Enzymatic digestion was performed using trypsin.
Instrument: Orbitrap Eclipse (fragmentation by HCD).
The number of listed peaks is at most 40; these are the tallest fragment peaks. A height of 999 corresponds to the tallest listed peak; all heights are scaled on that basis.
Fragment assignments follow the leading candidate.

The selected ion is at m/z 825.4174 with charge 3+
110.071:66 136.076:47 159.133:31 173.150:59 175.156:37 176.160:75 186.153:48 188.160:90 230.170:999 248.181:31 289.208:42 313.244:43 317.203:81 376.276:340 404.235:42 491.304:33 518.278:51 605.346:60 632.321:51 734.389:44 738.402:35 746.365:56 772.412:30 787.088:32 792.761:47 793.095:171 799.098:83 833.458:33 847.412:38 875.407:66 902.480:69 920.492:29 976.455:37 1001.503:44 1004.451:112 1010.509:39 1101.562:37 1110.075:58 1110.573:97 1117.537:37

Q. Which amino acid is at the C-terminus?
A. It is lysine (K).

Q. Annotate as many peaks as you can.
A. 376.276 (y1), 491.304 (y2), 605.346 (y3), 734.389 (y4), 833.458 (y5), 317.203 (b1), 404.235 (b2), 518.278 (b3), 632.321 (b4), 746.365 (b5), 875.407 (b6), 1004.451 (b7), 1117.537 (b8), 902.480 (y6-H3PO4), 772.412 (b10-H3PO4++), 289.208 (a1), 847.412 (a6), 976.455 (a7), 792.761 (parent-H3PO4+++), 230.170 (whole tag)

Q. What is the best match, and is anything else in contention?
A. [+229.1629]-SSNNNEEIK[+229.1629]S[+79.9663]VENDK[+229.1629]
Reliability: confident, 99%

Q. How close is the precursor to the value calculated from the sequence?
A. theoretical_mz=825.4175; error=-0.1 ppm.

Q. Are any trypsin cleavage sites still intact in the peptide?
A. 1 skipped, after K9.

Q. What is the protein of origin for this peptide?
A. MATH and LRR domain-containing protein PFE0570w (PFE0570w, Q8I3Z1), residues 4631 to 4645.

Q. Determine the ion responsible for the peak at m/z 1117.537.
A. That's b8 at m/z 1117.537, in other words the first 8 residues (SSNNNEEI), charge 1+.